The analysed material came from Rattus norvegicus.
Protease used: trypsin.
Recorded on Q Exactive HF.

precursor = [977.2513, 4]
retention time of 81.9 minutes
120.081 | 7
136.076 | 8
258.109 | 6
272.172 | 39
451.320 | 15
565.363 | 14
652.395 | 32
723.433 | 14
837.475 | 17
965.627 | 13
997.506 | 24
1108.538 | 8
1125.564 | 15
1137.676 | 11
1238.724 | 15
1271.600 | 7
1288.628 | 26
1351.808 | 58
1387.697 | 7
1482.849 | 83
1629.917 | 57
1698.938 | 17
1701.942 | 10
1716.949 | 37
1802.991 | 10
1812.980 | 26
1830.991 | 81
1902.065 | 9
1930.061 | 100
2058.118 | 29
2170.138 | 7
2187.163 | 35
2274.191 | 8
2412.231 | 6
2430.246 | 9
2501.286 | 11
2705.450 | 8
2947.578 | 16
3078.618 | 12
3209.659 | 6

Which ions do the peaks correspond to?
y1 +K[TMTpro]: 451.320
y2 +N: 565.363
y3 +S: 652.395
y4 +A: 723.433
y5 +N: 837.475
y6 +C[Carbamidomethyl]: 997.506
y7 +Q: 1125.564
y8 +Y: 1288.628
y9 +V: 1387.697
b3 +[TMTpro]-K[TMTpro]ID: 965.627
b5 +GD: 1137.676
b6 +T: 1238.724
b7 +I: 1351.808
b8 +M: 1482.849
b9 +F: 1629.917
b10 +S: 1716.949
b11 +N: 1830.991
b12 +V: 1930.061
b13 +Q: 2058.118
b14 +E: 2187.163
b15 +S: 2274.191
y7-NH3: 1108.538
y8-NH3: 1271.600
b10-H2O: 1698.938
b11-H2O: 1812.980
b14-NH3: 2170.138
b17-H2O: 2430.246
b18-H2O: 2501.286
a11: 1802.991
a12: 1902.065
int. QE: 258.109
F immonium: 120.081
Y immonium: 136.076

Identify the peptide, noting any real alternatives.
[TMTpro]-K[TMTpro]IDGDTIMFSNVQESSSAVYQC[Carbamidomethyl]NASNK[TMTpro] (high, 99%)

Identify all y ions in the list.
y1, y2, y3, y4, y5, y6, y7, y8 and y9.

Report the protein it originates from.
Neuronal cell adhesion molecule (Nrcam, P97686), residues 411 to 437; number of other genes with the same peptide: 4.

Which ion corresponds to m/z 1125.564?
m/z 1125.564 represents y7, namely the last 7 residues (QCNASNK), charge 1+.

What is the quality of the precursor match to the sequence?
Expected m/z 977.2512; deviation +0.1 ppm.